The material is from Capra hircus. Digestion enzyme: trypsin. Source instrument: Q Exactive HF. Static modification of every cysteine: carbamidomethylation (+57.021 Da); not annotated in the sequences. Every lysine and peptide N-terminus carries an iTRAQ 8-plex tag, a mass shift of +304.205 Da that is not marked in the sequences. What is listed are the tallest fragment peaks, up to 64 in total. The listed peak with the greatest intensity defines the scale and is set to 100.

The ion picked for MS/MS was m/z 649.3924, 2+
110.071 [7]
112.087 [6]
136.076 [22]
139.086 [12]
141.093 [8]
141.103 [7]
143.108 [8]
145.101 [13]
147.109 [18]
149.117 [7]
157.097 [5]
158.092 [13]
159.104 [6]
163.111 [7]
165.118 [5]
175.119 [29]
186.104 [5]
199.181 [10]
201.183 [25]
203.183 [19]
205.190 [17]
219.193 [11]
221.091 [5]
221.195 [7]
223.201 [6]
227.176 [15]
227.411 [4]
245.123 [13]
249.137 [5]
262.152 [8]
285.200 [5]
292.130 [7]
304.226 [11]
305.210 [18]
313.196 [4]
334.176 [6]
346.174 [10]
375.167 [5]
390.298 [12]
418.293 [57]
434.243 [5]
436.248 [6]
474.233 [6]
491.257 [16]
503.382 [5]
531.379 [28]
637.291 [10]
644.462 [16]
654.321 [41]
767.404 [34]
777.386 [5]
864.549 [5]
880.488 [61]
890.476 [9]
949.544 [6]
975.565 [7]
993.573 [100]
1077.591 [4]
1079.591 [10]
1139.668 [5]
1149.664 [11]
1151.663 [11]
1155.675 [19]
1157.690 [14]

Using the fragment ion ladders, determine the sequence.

Precursor (2+) at m/z 649.3924: neutral mass 1296.770 Da.

For the y series, read from the C-terminus and start from water plus a proton (19.018):
y1 175.119: +156.101 = R
y2 262.152: +87.033 = S
y? 491.257: +229.105 = perhaps Q + T (order unknown)
y? 654.321: +163.064 = Y
y? 767.404: +113.083 = L/I
y? 880.488: +113.084 = L/I
Last y ion to MH+: 417.29 = L/I with the terminal +304.21

The b series is read from the N-terminus and starts from a proton (1.007):
b1 418.293: +417.286 = L/I with the terminal +304.21
b2 531.379: +113.086 = L/I
b3 644.462: +113.083 = L/I
b5 864.549: +220.087 = perhaps G + Y (order unknown)

The complement of y 491.257 lies 57.02 from b 864.549: G
The complement of y 262.152 lies 172.08 from b 864.549: perhaps A + T (order unknown)

Together the steps give LLLYG[gap 172.08]SR, with each open stretch written as its mass. Any L could be I.

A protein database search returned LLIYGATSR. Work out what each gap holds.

- AT: calculated 172.085, observed 172.08
Total: 1296.771 Da calculated, 1296.770 Da from the precursor.

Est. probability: 99%
Matched peaks: 112.087 imm. R-NH3 | 136.076 imm. Y | 158.092 y1-NH3 | 175.119 y1 | 199.181 LI-CO internal | 221.091 YG internal | 227.176 LI internal | 245.123 y2-NH3 | 262.152 y2 | 292.130 YGA internal | 305.210 intact tag | 334.176 IYG internal | 346.174 y3-NH3 | 390.298 a1 | 418.293 b1 | 474.233 y5-NH3 | 491.257 y5 | 503.382 a2 | 531.379 b2 | 637.291 y6-NH3 | 644.462 b3 | 654.321 y6 | 767.404 y7 | 864.549 b5 | 880.488 y8